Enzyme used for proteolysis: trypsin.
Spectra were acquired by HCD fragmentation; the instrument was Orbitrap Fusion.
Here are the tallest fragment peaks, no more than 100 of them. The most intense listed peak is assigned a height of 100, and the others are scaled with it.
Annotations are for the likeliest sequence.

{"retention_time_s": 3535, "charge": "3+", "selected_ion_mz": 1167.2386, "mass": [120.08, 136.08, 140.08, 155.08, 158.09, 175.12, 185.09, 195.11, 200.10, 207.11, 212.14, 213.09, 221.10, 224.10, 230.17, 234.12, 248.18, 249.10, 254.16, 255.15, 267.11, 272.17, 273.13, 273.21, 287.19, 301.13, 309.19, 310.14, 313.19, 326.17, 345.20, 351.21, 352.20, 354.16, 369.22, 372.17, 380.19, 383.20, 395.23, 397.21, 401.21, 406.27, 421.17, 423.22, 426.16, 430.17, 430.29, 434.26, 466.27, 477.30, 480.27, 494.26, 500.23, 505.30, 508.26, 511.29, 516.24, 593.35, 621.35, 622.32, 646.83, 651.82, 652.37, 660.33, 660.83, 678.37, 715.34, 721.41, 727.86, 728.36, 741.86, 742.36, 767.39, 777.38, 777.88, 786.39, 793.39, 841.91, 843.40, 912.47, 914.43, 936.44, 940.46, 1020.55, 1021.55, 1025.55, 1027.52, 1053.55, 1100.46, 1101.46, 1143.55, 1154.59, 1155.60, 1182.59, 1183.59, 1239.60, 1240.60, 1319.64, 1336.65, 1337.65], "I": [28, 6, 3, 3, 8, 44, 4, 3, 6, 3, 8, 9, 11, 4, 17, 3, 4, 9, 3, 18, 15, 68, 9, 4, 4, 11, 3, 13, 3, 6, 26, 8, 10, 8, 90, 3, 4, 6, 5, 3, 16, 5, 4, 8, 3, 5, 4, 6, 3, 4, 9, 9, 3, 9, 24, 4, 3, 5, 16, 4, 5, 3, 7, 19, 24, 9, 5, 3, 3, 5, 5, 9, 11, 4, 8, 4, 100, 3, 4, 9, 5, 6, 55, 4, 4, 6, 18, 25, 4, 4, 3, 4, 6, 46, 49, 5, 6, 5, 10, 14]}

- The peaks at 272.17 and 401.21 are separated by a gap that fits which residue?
  The two peaks differ by 129.04; this matches glutamate (E), residue mass 129.04.

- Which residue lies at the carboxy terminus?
  The residue is arginine (R).

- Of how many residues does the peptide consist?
  A total of 29 residues.

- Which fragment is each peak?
  175.12 = y1, 272.17 = y2, 401.21 = y3, 516.24 = y4, 715.34 = y6, 843.40 = y7, 914.43 = y8, 1027.52 = y9, 1239.60 = y11, 1336.65 = y12, 345.20 = b1, 508.26 = b2, 621.35 = b3, 678.37 = b4, 793.39 = b5, 940.46 = b6, 1053.55 = b7, 1182.59 = b8, 1319.64 = b9, 660.33 = b9++, 741.86 = b10++, 777.38 = b11++, 158.09 = y1-NH3, 254.16 = y2-H2O, 255.15 = y2-NH3, 383.20 = y3-H2O, 480.27 = a2, 593.35 = a3, 912.47 = a6, 1025.55 = a7, 1154.59 = a8, 155.08 = GP internal, 185.09 = PS internal, 195.11 = PP internal, 200.10 = AQ internal, 213.09 = PD internal, 249.10 = EH-H2O internal, 267.11 = EH internal, 273.13 = HY-CO internal, 301.13 = HY internal, 310.14 = PPD internal, 313.19 = AQL internal, 326.17 = PDL internal, 372.17 = HYA internal, 380.19 = IEH internal, 397.21 = PDLA internal, 423.22 = PPDL internal, 430.17 = EHY internal, 494.26 = PPDLA internal, 500.23 = HYAQ internal, 622.32 = PPDLAQ internal, 120.08 = F immonium, 136.08 = Y immonium, 230.17 = tag ion, 660.83 = b9++ iso1, 1183.59 = b8 iso1, 1240.60 = y11 iso1, 1337.65 = y12 iso1

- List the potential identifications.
  [TMT6plex]-DYLGDFIEHYAQLGPSQPPDLAQAQDEPR
Probability correct: 99%
Other possibilities: none in contention

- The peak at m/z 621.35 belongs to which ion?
  Identity of m/z 621.35: b3 - the first 3 residues (DYL), charge 1+.